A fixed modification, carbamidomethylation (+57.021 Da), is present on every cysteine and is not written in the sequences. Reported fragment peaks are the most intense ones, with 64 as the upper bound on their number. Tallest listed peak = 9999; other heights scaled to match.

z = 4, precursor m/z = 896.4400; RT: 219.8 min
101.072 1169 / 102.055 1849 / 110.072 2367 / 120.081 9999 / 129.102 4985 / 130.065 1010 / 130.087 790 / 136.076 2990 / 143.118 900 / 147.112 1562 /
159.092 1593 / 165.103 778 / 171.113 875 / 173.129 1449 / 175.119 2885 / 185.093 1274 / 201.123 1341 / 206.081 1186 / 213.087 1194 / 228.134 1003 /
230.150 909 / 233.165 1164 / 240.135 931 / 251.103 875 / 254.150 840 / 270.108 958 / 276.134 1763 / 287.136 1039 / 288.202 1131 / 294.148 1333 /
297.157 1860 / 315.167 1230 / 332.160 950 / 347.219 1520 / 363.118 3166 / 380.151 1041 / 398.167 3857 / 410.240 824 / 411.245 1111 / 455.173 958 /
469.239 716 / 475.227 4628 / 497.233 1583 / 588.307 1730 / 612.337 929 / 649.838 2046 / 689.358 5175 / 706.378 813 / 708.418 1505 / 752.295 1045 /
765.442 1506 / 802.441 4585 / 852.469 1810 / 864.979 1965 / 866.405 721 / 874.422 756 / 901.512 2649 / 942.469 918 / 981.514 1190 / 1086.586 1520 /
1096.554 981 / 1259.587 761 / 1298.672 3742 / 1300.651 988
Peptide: FEQEM[Oxidation]VRAAASSSPERSYELPDGQVITIGNER
Estimated probability: 90%
PTMs: oxidation on M5; Chemical formula: C151H240N44O55S; Protein's organism: Homo sapiens; Residues whose order the peaks leave open: F1-E19, P21-D22, G23-Q24, G29-E31
Interpreted peaks:
101.072 1169 = imm. Q / 102.055 1849 = imm. E / 110.072 2367 = ? / 120.081 9999 = imm. F / 129.102 4985 = ? / 130.065 1010 = ? / 130.087 790 = ? / 136.076 2990 = imm. Y / 143.118 900 = ? / 147.112 1562 = ? /
159.092 1593 = ? / 165.103 778 = ? / 171.113 875 = ? / 173.129 1449 = ? / 175.119 2885 = y1 / 185.093 1274 = ? / 201.123 1341 = ? / 206.081 1186 = ? / 213.087 1194 = ? / 228.134 1003 = ? /
230.150 909 = ? / 233.165 1164 = ? / 240.135 931 = ? / 251.103 875 = ? / 254.150 840 = ? / 270.108 958 = internal-PDG / 276.134 1763 = ? / 287.136 1039 = y2-NH3 / 288.202 1131 = ? / 294.148 1333 = ? /
297.157 1860 = ? / 315.167 1230 = ? / 332.160 950 = ? / 347.219 1520 = ? / 363.118 3166 = ? / 380.151 1041 = ? / 398.167 3857 = internal-PDGQ / 410.240 824 = ? / 411.245 1111 = ? / 455.173 958 = ? /
469.239 716 = ? / 475.227 4628 = y4 / 497.233 1583 = internal-PDGQV / 588.307 1730 = y5 / 612.337 929 = ? / 649.838 2046 = y12²⁺ / 689.358 5175 = y6 / 706.378 813 = y13²⁺ / 708.418 1505 = ? / 752.295 1045 = ? /
765.442 1506 = ? / 802.441 4585 = y7 / 852.469 1810 = ? / 864.979 1965 = ? / 866.405 721 = ? / 874.422 756 = ? / 901.512 2649 = y8 / 942.469 918 = ? / 981.514 1190 = ? / 1086.586 1520 = y10 /
1096.554 981 = ? / 1259.587 761 = ? / 1298.672 3742 = y12 / 1300.651 988 = ?

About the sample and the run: The sample was prepared from Homo sapiens. Experimental condition: material: fibroblast cells; treatment: interleukin 1-beta; extract: nuclear protein fraction; method: data-dependent LC-MS/MS, Q Exactive, label-free. These are HCD spectra.